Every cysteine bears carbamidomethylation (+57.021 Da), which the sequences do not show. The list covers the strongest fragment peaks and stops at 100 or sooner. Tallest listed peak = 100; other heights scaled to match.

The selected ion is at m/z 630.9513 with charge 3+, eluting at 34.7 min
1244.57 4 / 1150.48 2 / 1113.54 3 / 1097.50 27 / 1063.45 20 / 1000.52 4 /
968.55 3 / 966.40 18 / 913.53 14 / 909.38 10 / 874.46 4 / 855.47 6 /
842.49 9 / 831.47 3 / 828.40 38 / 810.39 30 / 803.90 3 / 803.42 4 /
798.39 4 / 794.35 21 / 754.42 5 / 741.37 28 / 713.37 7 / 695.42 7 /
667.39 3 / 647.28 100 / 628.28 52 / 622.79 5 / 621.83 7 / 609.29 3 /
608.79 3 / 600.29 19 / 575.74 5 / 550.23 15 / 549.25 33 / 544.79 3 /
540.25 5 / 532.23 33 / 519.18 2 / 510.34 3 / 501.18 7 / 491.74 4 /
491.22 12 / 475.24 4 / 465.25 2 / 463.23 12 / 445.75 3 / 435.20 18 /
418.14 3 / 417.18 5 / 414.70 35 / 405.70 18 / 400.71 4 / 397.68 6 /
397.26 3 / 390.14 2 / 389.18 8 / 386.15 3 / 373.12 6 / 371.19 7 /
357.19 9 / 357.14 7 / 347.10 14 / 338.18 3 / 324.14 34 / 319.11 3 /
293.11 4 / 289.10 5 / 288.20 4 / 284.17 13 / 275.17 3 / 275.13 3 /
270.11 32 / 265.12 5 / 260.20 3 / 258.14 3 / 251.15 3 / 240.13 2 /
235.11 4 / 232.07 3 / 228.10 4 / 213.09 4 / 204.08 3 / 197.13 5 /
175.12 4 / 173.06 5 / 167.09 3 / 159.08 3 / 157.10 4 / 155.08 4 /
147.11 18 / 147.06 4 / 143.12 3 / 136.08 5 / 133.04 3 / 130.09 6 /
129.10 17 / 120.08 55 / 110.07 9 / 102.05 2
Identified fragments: 147.11 = y1 +K | 275.17 = y2 +Q | 435.20 = y3 +C | 550.23 = y4 +D | 647.28 = y5 +P | 324.14 = y5++ | 794.35 = y6 +F | 397.68 = y6++ | 909.38 = y7 +D | 966.40 = y8 +G | 1063.45 = y9 +P | 532.23 = y9++ | 1150.48 = y10 +S | 575.74 = y10++ | 491.22 = b4 | 628.28 = b5 +H | 741.37 = b6 +I | 371.19 = b6++ | 828.40 = b7 +S | 414.70 = b7++ | 463.23 = b8++ +P | 491.74 = b9++ +G | 1097.50 = b10 +D | 549.25 = b10++ | 1244.57 = b11 +F | 622.79 = b11++ | 129.10 = y1-H2O | 130.09 = y1-NH3 | 258.14 = y2-NH3 | 810.39 = b7-H2O | 405.70 = b7-H2O++ | 540.25 = b10-H2O++ | 197.13 = a2 | 600.29 = a5 | 713.37 = a6 | 155.08 = internal PG | 173.06 = internal GD | 213.09 = internal PD | 251.15 = internal HI | 270.11 = internal PGD | 275.13 = internal HH | 289.10 = internal CQ | 338.18 = internal HIS | 357.14 = internal SPGD | 373.12 = internal PDC | 417.18 = internal PGDF | 475.24 = internal HHIS | 501.18 = internal PDCQ | 102.05 = E immonium | 110.07 = H immonium | 120.08 = F immonium | 133.04 = C(cam) immonium
Sequence: [Gln->pyro-Glu]-QLEHHISPGDFPDCQK
Assignment confidence: 0.99
Next best: none found
Mods: cyclisation to pyroglutamate on the N-terminus
Theoretical neutral mass: 1889.8366 Da
Error: -2.4 ppm
Species: Homo sapiens
Observed mass: 1889.832 Da

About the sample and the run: Sample source (organism): Homo sapiens. Precursors were fragmented using HCD.